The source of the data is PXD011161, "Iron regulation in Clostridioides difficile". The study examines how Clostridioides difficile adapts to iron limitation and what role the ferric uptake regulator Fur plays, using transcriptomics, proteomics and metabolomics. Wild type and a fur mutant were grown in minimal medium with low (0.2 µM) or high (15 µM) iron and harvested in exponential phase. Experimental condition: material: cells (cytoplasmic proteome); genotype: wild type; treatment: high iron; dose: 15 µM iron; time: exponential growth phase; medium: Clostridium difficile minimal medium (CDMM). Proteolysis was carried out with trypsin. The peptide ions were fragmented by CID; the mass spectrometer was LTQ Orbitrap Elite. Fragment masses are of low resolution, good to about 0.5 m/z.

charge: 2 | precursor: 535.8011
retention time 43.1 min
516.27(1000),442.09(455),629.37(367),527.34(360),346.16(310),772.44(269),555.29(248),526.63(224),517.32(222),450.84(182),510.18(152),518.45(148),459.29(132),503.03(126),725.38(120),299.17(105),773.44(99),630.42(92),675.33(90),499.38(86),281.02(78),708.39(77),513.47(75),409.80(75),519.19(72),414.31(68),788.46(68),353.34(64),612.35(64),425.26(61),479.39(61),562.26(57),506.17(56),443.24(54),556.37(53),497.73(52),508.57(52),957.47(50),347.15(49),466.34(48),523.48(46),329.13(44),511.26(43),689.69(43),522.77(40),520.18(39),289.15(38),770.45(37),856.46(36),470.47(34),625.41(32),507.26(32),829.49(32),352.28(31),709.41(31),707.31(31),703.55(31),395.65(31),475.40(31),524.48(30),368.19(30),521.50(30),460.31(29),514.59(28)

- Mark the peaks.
  516.27 y5
442.09 b4
629.37 y6
346.16 y3
772.44 y7
555.29 b5
526.63 precursor-H2O++
517.32 y5 isotope
450.84 y8++
459.29 y4
725.38 b7
299.17 b3
773.44 y7 isotope
630.42 y6 isotope
708.39 b7-NH3
414.31 a4
425.26 b4-NH3
443.24 b4 isotope
556.37 b5 isotope
957.47 y9
329.13 y3-NH3
289.15 y2
709.41 b7-NH3 isotope
707.31 b7-H2O
460.31 y4 isotope

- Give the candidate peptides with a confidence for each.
  LGQE[Methyl]IGLGNR
Confidence: fairly confident

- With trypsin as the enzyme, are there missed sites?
  No missed sites.

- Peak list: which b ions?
  b3, b4, b5 and b7.

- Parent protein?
  Pyruvate:ferredoxin oxidoreductase (pfo, A0AAX3GYE8), residues 547 to 556; the same sequence is also encoded elsewhere (other genes: 1).